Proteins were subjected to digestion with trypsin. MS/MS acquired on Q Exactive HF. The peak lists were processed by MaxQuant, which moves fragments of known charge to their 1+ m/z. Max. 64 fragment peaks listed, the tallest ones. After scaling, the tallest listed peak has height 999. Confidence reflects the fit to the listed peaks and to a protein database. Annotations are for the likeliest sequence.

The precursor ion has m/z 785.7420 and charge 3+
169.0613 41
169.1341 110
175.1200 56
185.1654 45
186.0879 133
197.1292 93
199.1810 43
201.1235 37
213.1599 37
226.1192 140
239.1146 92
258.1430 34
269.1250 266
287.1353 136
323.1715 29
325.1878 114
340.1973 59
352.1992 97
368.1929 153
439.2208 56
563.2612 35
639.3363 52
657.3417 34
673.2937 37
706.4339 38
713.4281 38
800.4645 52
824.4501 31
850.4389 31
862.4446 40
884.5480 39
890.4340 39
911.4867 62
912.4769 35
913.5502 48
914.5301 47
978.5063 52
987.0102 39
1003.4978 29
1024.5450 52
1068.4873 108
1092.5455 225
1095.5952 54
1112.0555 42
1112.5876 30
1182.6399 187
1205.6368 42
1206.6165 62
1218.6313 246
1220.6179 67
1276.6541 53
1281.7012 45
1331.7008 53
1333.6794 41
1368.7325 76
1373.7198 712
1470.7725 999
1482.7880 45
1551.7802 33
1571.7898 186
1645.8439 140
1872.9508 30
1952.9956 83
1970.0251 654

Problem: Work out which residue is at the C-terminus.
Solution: That is lysine (K).

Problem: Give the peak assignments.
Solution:
ion	m/z
b2-NH3+	169.0613
b2+	186.0879
y2-H2O+	258.1430
b3-H2O+	269.1250
b3+	287.1353
internal VPQ	325.1878
b4-H2O+	368.1929
y3+	439.2208
y5+	639.3363
y6+	824.4501
b16-NH3++	850.4389
y7+	911.4867
y9+	1095.5952
y10+	1182.6399
y11+	1281.7012
y12+	1368.7325
y13+	1482.7880
y14+	1645.8439
y16+	1872.9508
y17-NH3+	1952.9956
y17+	1970.0251

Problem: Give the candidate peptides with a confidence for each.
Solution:
#1 GQTVPQVYNSVSALSK[Carbamidomethyl]SIYEK 0.90

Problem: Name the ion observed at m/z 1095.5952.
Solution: m/z 1095.5952 = y9+; the last 9 residues (ALSKSIYEK), charge 1+.